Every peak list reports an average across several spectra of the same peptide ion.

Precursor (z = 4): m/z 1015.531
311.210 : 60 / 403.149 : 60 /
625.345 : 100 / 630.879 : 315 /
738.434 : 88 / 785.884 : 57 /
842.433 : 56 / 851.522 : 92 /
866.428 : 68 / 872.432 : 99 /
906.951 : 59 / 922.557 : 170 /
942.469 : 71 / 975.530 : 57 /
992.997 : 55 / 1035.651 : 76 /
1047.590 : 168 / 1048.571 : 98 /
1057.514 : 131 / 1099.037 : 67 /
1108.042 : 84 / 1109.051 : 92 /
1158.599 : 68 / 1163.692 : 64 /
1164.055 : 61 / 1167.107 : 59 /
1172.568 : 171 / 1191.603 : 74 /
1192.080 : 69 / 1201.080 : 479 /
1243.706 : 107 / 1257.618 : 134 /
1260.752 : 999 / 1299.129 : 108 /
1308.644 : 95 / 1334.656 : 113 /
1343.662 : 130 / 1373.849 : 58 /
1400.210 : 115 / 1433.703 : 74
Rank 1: SEADIAAEFTRLEHIEATETEGITALPGAIALLNHLNK
P(correct): 99%
Modifications: none | Molecular formula: C178H288N48O60 | Calculated monoisotopic mass: 4058.0960 Da | Intensity explained: 85% | Bonds covered: 22 of 37
Peak labels: {"1260.752": "y12", "1201.080": "b22(2+)", "630.879": "y12(2+)", "1172.568": "b21(2+)", "922.557": "y8", "1257.618": "b23(2+)", "1057.514": "b19(2+)", "1343.662": "b25(2+)", "1400.210": "b26(2+)", "1334.656": "b25-H2O(2+)", "1299.129": "b24-H2O(2+)", "1243.706": "y12-NH3", "625.345": "y5", "872.432": "b24(3+)", "851.522": "y7", "738.434": "y6", "1108.042": "b20(2+)", "1035.651": "y9", "1433.703": "b13", "1191.603": "b11", "942.469": "b17(2+)", "1192.080": "b22-H2O(2+)", "1099.037": "b20-H2O(2+)", "1163.692": "y11", "1164.055": "b21-NH3(2+)", "403.149": "b4", "906.951": "b16(2+)", "1373.849": "y13", "785.884": "b14(2+)", "842.433": "b15(2+)", "992.997": "b18(2+)"}

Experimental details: The analysed material came from Escherichia coli. Fragmentation by HCD.